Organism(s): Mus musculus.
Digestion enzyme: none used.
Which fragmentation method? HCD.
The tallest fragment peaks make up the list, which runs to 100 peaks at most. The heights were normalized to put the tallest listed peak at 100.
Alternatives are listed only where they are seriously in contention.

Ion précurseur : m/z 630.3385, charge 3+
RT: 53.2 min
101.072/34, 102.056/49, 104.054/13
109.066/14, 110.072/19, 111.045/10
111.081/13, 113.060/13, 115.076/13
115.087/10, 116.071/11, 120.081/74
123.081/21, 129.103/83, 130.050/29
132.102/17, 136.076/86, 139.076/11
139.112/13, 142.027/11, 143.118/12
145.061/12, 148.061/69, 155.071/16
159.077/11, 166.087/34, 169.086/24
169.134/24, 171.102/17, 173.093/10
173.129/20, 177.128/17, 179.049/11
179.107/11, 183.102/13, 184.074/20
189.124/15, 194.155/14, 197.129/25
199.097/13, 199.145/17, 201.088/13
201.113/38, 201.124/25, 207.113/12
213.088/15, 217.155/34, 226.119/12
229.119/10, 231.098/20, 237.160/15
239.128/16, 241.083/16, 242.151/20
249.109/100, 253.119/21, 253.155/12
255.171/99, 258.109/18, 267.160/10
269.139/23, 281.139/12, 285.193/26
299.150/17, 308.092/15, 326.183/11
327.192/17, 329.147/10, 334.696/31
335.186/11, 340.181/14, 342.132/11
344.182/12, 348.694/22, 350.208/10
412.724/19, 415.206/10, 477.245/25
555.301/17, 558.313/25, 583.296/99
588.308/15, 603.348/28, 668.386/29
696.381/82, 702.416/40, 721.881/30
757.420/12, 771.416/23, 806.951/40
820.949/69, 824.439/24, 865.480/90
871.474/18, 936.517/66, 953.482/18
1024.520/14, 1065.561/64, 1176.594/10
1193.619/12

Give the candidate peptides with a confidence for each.
SRNGPALQEAYVRVVTE - 99%

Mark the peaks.
Q immonium	101.072
E immonium	102.056
y1-H2O+	130.050
Y immonium	136.076
y1+	148.061
int(EA-CO)	173.093
int(VT-CO)	173.129
int(VV)	199.145
int(EA)	201.088
int(VT)	201.124
int(GPA)	226.119
y2-H2O+	231.098
int(LQ)	242.151
y2+	249.109
int(QE)	258.109
int(QEA)	329.147
b7-NH3++	340.181
b7++	348.694
b8++	412.724
b4+	415.206
b9++	477.245
a6+	555.301
b6+	583.296
y10-H2O++	588.308
y5+	603.348
a7+	668.386
b7+	696.381
y6+	702.416
b13++	721.881
b14++	771.416
b15++	820.949
b8+	824.439
y7+	865.480
b16++	871.474
y8+	936.517
b9+	953.482
b10+	1024.520
y9+	1065.561
y10-NH3+	1176.594
y10+	1193.619

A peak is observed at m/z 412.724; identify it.
The signal at m/z 412.724 corresponds to b8++, namely the first 8 residues (SRNGPALQ), charge 2+.

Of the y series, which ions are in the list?
y1, y2, y5, y6, y7, y8, y9 and y10.